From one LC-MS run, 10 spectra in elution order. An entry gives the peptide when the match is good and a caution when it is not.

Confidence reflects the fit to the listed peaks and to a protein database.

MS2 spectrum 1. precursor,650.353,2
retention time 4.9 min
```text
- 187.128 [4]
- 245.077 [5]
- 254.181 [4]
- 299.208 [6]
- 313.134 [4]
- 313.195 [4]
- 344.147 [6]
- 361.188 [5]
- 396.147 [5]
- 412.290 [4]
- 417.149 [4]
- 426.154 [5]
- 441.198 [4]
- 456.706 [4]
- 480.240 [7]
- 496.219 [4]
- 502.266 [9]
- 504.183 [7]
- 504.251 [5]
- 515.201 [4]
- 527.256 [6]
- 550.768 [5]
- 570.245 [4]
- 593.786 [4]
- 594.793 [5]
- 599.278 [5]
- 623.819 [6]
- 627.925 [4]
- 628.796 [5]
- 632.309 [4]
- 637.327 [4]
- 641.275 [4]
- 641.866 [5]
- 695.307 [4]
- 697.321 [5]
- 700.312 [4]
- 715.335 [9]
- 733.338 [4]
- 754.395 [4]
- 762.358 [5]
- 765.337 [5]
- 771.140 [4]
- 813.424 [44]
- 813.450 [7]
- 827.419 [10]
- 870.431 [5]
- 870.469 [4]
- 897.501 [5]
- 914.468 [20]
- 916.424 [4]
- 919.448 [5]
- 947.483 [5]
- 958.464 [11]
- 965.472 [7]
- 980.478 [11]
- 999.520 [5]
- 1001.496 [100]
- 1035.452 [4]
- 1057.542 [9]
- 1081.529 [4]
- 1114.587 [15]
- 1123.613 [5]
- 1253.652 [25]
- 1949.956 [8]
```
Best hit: K[+57.0215]ISTPVDVNNR [uncertain]; else [+57.0215]-KISTPVDVNNR [uncertain]
Protein: T-complex protein 1 subunit gamma (Cct3, P80318)
Fragment ions, assuming the first: [(1001.496, "y9"), (813.424, "y7"), (914.468, "y8"), (1114.587, "y10"), (502.266, "y4"), (299.208, "b2"), (897.501, "b8")]

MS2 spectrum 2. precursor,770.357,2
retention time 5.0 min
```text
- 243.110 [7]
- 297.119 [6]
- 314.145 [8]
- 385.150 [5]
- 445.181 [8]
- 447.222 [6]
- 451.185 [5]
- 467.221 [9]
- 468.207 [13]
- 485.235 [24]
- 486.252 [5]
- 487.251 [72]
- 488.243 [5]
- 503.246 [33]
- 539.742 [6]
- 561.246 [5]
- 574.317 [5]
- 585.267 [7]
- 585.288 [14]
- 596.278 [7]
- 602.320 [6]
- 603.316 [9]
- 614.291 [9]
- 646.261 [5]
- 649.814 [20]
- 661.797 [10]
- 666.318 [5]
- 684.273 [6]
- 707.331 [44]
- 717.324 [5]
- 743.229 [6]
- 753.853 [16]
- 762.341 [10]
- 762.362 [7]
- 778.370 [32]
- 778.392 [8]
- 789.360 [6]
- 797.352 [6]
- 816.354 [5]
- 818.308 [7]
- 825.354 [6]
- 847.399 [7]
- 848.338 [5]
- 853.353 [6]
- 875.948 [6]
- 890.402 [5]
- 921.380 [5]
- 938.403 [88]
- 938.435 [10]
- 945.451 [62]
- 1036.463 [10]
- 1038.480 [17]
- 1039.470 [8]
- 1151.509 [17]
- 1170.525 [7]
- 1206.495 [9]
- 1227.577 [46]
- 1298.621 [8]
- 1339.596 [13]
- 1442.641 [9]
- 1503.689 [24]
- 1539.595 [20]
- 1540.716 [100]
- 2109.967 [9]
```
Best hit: VTSTNVC[+57.0215]AGYPE[+57.0215]GK [favoured]; else VTSTNVC[+57.0215]AGYPEGK[+57.0215] [outside chance]
Fragment ions, assuming the first: [(938.403, "y8"), (487.251, "y4"), (707.331, "y6"), (503.246, "b5"), (778.370, "y7"), (485.235, "b5-H2O"), (1151.509, "y10"), (585.288, "b6-NH3"), (1339.596, "y12"), (762.341, "b7"), (602.320, "b6"), (574.317, "a6"), (890.402, "b9"), (816.354, "b8-NH3"), (921.380, "y8-NH3")]

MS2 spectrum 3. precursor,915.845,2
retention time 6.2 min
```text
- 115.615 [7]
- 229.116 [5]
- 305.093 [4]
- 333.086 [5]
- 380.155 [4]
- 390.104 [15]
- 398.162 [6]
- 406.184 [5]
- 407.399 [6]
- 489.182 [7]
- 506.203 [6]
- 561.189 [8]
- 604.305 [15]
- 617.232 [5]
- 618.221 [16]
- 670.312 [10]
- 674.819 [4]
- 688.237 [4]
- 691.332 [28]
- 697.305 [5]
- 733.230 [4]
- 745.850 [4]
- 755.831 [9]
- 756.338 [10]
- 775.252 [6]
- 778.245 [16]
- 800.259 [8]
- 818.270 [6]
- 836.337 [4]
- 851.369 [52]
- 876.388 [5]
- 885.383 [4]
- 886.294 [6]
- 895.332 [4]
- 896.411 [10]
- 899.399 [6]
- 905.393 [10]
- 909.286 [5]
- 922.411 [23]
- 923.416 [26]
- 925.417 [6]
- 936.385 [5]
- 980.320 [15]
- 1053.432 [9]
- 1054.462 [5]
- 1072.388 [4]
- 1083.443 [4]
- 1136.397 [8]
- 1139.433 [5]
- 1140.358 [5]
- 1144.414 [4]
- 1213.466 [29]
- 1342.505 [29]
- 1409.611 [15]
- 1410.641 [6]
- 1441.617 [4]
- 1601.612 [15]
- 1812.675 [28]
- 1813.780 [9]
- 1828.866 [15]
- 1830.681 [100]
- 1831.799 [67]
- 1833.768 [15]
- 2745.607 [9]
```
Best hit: [+57.0215]-GDC[+57.0215]VEC[+57.0215]MAC[+57.0215]SDNTVR [favoured]
Fragment ions: [(1830.681, "p"), (851.369, "y7"), (1342.505, "y11"), (1213.466, "y10"), (691.332, "y6"), (923.416, "y8 M+1"), (922.411, "y8"), (778.245, "b6"), (618.221, "b5"), (604.305, "y5"), (980.320, "b8"), (1601.612, "y13"), (390.104, "b3"), (905.393, "y8-NH3"), (1053.432, "y9"), (489.182, "b4"), (909.286, "b7"), (1140.358, "b9")]

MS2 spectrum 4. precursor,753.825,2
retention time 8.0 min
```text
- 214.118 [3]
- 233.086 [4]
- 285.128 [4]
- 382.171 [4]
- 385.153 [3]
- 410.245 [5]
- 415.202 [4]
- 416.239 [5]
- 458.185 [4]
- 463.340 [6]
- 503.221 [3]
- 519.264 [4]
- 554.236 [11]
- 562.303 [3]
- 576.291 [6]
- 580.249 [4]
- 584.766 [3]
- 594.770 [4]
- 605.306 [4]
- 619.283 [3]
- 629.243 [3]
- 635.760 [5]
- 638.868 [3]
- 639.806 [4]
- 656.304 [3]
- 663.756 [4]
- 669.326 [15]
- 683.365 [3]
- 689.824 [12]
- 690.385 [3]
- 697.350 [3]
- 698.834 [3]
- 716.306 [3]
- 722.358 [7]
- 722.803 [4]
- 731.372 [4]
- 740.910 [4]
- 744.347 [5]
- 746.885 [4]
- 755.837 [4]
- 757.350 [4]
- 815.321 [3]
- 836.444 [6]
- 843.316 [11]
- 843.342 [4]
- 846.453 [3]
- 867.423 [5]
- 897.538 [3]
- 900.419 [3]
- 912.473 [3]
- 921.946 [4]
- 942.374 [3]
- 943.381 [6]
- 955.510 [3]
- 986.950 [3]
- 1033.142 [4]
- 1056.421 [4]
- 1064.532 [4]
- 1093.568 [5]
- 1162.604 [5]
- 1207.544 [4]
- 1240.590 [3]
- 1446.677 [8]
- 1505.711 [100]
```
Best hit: TTTFNVEC[+57.0215]YDEK [favoured]
Fragment ions: [(554.236, "y4"), (843.316, "y6"), (1056.421, "y8"), (942.374, "y7")]

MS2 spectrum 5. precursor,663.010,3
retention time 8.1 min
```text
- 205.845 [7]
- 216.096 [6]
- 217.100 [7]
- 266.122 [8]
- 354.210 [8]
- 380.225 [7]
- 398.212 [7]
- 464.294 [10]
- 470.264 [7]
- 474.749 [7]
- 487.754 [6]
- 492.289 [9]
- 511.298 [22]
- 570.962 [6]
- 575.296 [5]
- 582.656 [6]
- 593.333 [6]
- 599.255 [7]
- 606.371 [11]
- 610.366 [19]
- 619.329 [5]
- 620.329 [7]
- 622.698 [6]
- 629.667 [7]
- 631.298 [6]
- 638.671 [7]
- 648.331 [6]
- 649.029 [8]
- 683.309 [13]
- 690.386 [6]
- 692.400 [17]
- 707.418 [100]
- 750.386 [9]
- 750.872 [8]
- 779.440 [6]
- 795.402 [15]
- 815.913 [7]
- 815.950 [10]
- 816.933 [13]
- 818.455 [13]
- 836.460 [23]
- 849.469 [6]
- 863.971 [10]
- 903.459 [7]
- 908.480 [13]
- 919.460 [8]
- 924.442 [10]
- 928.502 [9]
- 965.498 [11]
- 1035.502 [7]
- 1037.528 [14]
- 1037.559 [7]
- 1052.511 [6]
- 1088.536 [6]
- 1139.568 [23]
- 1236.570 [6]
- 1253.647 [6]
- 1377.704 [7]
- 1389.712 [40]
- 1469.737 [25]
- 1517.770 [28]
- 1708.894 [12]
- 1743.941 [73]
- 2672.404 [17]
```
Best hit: [+57.0215]-GELIQHISSEEPVLHNK [favoured]
Fragment ions: [(707.418, "y6"), (1743.941, "y15"), (1389.712, "y12"), (1517.770, "y13"), (836.460, "y7"), (1139.568, "y10"), (511.298, "y4"), (610.366, "y5"), (795.402, "b14++"), (818.455, "y7-H2O"), (965.498, "y8"), (492.289, "internal-LIQH"), (750.386, "y13-H2O++"), (354.210, "y6++"), (750.872, "y13-NH3++"), (266.122, "internal-QH"), (470.264, "b4"), (1035.502, "y9-NH3"), (398.212, "y3"), (690.386, "y6-NH3"), (216.096, "a2"), (593.333, "y5-NH3")]

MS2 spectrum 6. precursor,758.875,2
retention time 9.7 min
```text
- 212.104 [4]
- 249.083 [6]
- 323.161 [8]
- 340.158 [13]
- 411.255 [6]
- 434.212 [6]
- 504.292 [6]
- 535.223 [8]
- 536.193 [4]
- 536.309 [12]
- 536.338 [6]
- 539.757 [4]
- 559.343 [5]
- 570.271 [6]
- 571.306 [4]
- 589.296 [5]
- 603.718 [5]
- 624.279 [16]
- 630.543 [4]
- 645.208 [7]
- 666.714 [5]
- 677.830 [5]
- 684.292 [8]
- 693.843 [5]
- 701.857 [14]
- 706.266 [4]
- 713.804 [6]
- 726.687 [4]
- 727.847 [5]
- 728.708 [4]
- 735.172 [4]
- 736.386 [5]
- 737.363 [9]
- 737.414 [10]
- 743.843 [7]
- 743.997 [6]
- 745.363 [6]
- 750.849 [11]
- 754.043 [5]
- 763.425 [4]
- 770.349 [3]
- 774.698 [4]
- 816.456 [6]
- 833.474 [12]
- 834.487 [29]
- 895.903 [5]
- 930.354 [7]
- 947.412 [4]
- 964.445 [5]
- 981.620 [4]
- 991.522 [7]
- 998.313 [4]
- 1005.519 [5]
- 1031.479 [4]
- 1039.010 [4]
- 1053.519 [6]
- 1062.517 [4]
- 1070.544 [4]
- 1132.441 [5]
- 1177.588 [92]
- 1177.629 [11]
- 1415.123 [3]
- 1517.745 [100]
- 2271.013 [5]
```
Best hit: [+57.0215]-GPQPSC[+57.0215]PTVLFEK [uncertain]
Fragment ions: [(1177.588, "y10"), (701.857, "y12++"), (340.158, "b3"), (833.474, "y7"), (536.309, "y4"), (816.456, "y7-NH3"), (589.296, "y10++"), (1062.517, "y9-H2O"), (212.104, "b2")]

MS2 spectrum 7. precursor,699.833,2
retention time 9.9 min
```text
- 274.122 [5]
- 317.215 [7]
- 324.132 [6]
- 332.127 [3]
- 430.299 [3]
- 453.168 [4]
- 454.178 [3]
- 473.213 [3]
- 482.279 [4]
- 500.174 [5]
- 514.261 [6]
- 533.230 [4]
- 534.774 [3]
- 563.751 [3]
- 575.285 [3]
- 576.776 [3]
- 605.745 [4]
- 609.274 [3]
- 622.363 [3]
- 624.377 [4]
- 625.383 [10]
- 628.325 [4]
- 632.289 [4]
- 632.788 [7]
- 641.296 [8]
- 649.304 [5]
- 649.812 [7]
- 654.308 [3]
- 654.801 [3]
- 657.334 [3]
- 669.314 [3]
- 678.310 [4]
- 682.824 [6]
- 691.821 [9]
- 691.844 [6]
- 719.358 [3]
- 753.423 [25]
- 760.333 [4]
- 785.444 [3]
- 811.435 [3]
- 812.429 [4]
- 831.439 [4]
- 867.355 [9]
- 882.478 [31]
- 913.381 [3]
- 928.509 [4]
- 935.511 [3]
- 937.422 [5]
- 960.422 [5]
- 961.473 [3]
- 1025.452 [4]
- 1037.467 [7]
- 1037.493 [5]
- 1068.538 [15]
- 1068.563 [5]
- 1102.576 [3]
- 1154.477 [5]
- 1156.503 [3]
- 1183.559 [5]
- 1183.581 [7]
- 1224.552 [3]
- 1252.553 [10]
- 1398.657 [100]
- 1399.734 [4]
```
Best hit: TNDWEEHLQVK [secure]
Monoisotopic mass: 1397.6575 Da
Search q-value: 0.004
Protein: Uncharacterized protein (Q922F6)
Fragment ions: [(1398.657, "p"), (882.478, "y7"), (753.423, "y6"), (1068.538, "y8"), (1252.553, "b10"), (1183.581, "y9"), (649.304, "y10++"), (500.174, "b4-NH3"), (624.377, "y5"), (534.774, "y8++"), (1224.552, "a10")]

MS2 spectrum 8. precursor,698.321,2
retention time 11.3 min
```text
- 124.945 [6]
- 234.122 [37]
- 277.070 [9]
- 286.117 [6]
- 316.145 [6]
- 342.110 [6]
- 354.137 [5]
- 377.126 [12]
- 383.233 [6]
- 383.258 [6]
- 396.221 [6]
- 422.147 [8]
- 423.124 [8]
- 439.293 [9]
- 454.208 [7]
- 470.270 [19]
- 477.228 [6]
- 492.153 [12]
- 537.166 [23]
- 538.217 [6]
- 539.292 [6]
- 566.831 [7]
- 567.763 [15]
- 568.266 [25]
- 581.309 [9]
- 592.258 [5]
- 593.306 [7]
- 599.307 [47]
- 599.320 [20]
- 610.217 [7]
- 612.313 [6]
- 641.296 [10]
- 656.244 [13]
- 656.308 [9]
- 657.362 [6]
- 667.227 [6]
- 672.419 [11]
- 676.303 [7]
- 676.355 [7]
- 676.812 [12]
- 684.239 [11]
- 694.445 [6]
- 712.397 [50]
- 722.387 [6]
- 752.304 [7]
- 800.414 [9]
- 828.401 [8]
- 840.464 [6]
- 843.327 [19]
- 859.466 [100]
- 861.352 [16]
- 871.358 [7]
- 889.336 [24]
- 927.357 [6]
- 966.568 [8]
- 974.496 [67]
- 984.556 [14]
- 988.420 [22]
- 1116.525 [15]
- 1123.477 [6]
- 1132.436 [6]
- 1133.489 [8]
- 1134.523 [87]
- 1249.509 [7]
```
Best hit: [+57.0215]-GFC[+57.0215]DFLESHVK [probable]
Monoisotopic mass: 1394.6289 Da
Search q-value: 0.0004
Protein: Protein disulfide-isomerase-like protein of the testis (Pdilt, Q9DAN1)
Fragment ions: [(859.466, "y7"), (1134.523, "y9"), (974.496, "y8"), (712.397, "y6"), (234.122, "a2"), (537.166, "b4"), (599.320, "y5"), (470.270, "y4"), (567.763, "y9++"), (1116.525, "y9-H2O"), (656.244, "a5"), (684.239, "b5"), (641.296, "y10++"), (581.309, "y5-H2O"), (422.147, "b3"), (1249.509, "b10"), (1132.436, "b9-H2O"), (383.233, "y3"), (354.137, "internal-ESH")]

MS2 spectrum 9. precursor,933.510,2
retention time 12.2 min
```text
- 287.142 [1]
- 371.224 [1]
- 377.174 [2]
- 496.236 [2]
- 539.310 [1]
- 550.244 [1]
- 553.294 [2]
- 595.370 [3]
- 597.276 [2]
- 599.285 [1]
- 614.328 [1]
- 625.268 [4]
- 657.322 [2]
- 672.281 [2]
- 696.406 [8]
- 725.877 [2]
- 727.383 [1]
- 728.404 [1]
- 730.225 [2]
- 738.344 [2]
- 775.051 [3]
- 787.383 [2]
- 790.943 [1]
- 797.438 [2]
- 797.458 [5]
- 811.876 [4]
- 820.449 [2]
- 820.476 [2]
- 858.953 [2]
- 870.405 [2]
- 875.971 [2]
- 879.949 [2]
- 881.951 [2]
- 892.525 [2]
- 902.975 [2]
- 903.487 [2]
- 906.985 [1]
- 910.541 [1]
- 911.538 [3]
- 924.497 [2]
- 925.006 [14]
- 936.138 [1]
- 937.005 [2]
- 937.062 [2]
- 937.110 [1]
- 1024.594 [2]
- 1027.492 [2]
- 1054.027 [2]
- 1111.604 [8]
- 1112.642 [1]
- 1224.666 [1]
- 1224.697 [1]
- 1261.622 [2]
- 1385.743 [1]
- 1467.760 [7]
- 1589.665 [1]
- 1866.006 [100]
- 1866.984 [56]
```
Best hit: VEGLENLSNLTTLH[+57.0215]LR [favoured]
Fragment ions: [(1866.006, "p"), (925.006, "p-NH3++"), (1111.604, "y9"), (696.406, "y5"), (1467.760, "y12"), (797.458, "y6"), (625.268, "b6-NH3"), (595.370, "y4"), (924.497, "p-H2O++"), (1024.594, "y8"), (725.877, "y12-NH3++"), (892.525, "y7-H2O"), (910.541, "y7"), (790.943, "y13++"), (1224.697, "y10")]

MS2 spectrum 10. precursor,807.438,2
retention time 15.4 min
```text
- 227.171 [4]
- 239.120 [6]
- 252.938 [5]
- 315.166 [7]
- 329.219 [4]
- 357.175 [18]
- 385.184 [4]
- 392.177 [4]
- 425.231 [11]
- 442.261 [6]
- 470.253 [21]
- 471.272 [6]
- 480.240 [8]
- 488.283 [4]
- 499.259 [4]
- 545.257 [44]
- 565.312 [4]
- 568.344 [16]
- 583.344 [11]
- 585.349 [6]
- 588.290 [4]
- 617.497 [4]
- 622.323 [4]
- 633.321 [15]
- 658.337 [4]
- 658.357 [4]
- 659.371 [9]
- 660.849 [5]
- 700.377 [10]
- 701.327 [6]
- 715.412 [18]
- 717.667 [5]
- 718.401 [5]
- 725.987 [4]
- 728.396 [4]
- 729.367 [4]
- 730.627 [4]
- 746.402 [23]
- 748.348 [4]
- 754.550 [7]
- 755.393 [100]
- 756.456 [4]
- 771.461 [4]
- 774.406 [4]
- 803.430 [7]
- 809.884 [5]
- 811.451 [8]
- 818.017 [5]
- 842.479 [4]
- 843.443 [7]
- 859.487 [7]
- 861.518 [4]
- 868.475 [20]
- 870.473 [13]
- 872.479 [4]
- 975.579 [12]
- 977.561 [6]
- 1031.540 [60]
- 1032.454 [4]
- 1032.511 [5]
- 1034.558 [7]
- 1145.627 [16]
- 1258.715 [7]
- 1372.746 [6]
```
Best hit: LDQLIYIPLPDE[+57.0215]K [favoured]; else LDQLIYIPLPD[+57.0215]EK [outside chance]
Fragment ions, assuming the first: [(755.393, "y6"), (1031.540, "y8"), (545.257, "y4"), (746.402, "b6"), (470.253, "b4"), (868.475, "y7"), (357.175, "b3"), (583.344, "b5"), (859.487, "b7"), (315.166, "y2-H2O"), (442.261, "a4"), (658.337, "y5"), (728.396, "b6-H2O"), (729.367, "b6-NH3")]

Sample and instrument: The sample was obtained from Mus musculus. Recorded for this sample: material: sperm; genotype: wild type; extract: urea lysate, trypsin digest. The enzyme used for digestion was trypsin. Instrument | timsTOF Pro.